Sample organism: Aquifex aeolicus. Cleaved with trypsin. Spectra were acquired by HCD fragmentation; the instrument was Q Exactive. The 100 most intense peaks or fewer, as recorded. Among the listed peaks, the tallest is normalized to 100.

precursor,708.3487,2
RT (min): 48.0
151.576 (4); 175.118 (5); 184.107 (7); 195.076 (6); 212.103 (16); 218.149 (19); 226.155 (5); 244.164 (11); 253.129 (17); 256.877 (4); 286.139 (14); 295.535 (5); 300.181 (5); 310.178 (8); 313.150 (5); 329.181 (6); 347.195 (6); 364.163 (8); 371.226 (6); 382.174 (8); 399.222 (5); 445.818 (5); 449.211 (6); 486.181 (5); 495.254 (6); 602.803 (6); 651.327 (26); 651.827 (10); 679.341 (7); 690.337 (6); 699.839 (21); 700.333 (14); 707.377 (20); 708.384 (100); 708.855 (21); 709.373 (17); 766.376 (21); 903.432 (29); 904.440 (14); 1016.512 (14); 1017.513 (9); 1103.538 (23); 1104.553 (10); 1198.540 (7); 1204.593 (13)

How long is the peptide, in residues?
Residues: 13.

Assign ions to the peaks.
184.107 a2, 195.076 b2-NH3, 212.103 b2, 218.149 y2, 286.139 internal PTS, 313.150 b3, 329.181 y3-H2O, 347.195 y3, 382.174 b4-H2O, 399.222 internal PTSL, 495.254 b5-H2O, 602.803 y11(2+), 651.327 y12(2+), 651.827 y12(2+) 13C, 679.341 y6, 699.839 prec-NH3(2+), 766.376 y7, 903.432 y8, 904.440 y8 13C, 1016.512 y9, 1017.513 y9 13C, 1103.538 y10, 1198.540 b11, 1204.593 y11

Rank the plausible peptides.
NPTSLHSFGQEAK, confident